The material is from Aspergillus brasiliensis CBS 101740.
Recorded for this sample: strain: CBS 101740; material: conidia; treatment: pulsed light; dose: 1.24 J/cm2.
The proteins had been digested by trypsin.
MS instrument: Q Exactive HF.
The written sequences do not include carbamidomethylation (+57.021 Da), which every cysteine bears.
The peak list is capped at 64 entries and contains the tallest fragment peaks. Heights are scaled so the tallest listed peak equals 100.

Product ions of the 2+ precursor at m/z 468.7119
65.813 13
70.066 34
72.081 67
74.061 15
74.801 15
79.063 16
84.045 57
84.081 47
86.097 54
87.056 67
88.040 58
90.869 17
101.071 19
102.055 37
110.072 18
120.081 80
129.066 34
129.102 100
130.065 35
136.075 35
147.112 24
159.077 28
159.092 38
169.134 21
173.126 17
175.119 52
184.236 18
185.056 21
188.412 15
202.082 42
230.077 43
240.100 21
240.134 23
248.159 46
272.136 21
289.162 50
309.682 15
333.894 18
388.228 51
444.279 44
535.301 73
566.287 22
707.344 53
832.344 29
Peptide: NDGDFVNR (confidence 98%)
Modified residues: none | Elemental formula: C38H57N13O15 | Theoretical neutral mass: 935.4097 Da | Mass error: -0.5 ppm | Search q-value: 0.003 | Species: Aspergillus brasiliensis | Order not fixed by the main ion series: N1-D2, G3-D4
Fragment matches:
- 175.119: y1
- 289.162: y2
- 388.228: y3
- 535.301: y4
- 707.344: y6
- 230.077: b2
- 272.136: y2-NH3
- 87.056: a1
- 202.082: a2
- 72.081: V immonium
- 88.040: D immonium
- 120.081: F immonium